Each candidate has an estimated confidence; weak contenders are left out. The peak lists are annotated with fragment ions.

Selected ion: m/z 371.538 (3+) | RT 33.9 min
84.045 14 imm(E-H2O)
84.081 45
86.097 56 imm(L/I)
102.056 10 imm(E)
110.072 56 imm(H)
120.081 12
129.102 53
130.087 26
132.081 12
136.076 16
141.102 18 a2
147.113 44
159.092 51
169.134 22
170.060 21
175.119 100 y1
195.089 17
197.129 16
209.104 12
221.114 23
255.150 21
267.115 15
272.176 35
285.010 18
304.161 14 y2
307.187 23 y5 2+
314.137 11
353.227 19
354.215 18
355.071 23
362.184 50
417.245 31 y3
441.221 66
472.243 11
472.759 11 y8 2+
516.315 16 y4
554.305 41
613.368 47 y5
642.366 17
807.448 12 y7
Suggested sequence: PAHGHPVIER
Confidence: 99%
Modifications: none
Molecular formula: C49H77N17O13
Cleavages seen: 7 of 9
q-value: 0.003
Protein match: Something about silencing protein 10 (UTP3, Q9NQZ2)
Residues: 291-300
Protein's organism: Homo sapiens
Cleavage: one end was not made by the enzyme
Order not shown by the fragments: P1-A2, G4-H5

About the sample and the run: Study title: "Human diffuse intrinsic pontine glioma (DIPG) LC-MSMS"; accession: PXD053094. Biological source: Homo sapiens. Recorded for this sample: material: anti-Flag immunoprecipitate from whole-cell lysate; extract: Flag affinity pull-down, SDS-PAGE gel bands. For digestion, trypsin was used. Instrument: Q Exactive HF (fragmentation by HCD).